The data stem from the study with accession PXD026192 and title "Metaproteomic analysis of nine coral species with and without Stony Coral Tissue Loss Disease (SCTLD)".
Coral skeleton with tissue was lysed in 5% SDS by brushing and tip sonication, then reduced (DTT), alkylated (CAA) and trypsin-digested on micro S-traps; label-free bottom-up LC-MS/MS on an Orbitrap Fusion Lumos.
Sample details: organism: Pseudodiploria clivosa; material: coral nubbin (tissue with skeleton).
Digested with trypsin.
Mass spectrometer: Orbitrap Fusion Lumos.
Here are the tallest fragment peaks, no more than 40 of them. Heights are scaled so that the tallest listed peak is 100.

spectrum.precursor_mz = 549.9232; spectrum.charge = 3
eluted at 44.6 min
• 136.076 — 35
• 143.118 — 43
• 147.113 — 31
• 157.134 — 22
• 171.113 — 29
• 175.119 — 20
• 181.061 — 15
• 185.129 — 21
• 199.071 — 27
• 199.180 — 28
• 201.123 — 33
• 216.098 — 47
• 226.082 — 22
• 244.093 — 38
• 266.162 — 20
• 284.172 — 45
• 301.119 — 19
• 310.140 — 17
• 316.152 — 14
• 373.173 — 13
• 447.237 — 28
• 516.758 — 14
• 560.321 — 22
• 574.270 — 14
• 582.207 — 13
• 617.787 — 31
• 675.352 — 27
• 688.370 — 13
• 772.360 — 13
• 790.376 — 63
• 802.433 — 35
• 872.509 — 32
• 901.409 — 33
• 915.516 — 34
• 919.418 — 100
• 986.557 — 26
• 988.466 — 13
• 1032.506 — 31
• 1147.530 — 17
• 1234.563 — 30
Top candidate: NEGLSN[+0.9840]IEN[+0.9840]DLYHK (very strong)
Modified residues: deamidation on N6 and deamidation on N9; Molecular formula: C70H106N18O28; Theoretical neutral mass: 1646.7424 Da; Precursor mass error: +3.3 ppm; Bond coverage: 12 of 13; Precursor neutral mass: 1646.748 Da
Peaks accounted for: y1 147.113; y2 284.172; y3 447.237; y4 560.321; y5 675.352; y6 790.376; y7 919.418; y8 1032.506; y8++ 516.758; y9 1147.530; y9++ 574.270; y10 1234.563; y10++ 617.787; b2 244.093; b3 301.119; y2-H2O 266.162; y6-H2O 772.360; y7-H2O 901.409; b2-H2O 226.082; a2 216.098; internal GL-CO 143.118; internal GL 171.113; internal LS 201.123; internal LSN[+0.9840] 316.152; internal GLSN[+0.9840] 373.173; immonium Y 136.076